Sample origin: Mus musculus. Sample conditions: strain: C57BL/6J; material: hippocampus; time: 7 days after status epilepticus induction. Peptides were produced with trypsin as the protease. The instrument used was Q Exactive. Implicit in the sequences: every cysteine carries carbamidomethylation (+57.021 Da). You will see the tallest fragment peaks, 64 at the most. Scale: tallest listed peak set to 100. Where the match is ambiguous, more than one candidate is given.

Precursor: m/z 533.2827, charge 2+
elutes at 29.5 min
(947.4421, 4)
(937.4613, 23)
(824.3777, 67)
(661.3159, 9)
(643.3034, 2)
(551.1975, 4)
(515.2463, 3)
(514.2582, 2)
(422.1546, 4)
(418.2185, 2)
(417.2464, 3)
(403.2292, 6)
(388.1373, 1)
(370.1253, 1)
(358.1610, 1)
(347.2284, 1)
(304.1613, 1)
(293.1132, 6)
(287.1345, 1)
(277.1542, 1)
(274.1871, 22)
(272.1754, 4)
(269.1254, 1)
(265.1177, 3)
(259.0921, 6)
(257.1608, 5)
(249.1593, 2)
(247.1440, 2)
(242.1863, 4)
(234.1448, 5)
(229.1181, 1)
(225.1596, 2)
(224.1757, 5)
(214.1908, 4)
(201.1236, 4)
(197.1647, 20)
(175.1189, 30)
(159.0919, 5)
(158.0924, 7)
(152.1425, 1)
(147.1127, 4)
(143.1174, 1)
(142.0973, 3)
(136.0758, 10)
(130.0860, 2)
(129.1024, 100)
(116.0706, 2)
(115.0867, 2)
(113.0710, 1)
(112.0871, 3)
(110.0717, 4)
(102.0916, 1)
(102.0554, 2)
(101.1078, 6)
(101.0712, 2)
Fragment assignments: 101.1078 a1; 102.0554 imm(E); 112.0871 imm(R-NH3); 136.0758 imm(Y); 158.0924 y1-NH3; 175.1189 y1; 201.1236 internal EV-CO; 214.1908 a2; 224.1757 b2-H2O; 225.1596 b2-NH3; 229.1181 internal EV; 242.1863 b2; 249.1593 internal IY-CO; 257.1608 y2-NH3; 259.0921 internal EE; 265.1177 internal YE-CO; 274.1871 y2; 277.1542 internal IY; 293.1132 internal YE; 358.1610 internal EEV; 370.1253 internal EEE-H2O; 388.1373 internal EEE; 403.2292 y3; 422.1546 internal YEE; 514.2582 y4-H2O; 515.2463 y4-NH3; 551.1975 internal YEEE; 643.3034 y5-H2O; 661.3159 y5; 824.3777 y6; 937.4613 y7
Proposed peptides:
#1 KIYEEEVR (99%)
Formula: C47H76N12O16; Theoretical neutral mass: 1064.5502 Da; Mass error: +0.6 ppm; Matched intensity: 59%; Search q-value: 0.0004; Neutral mass: 1064.551 Da; Stretches of unproven order: none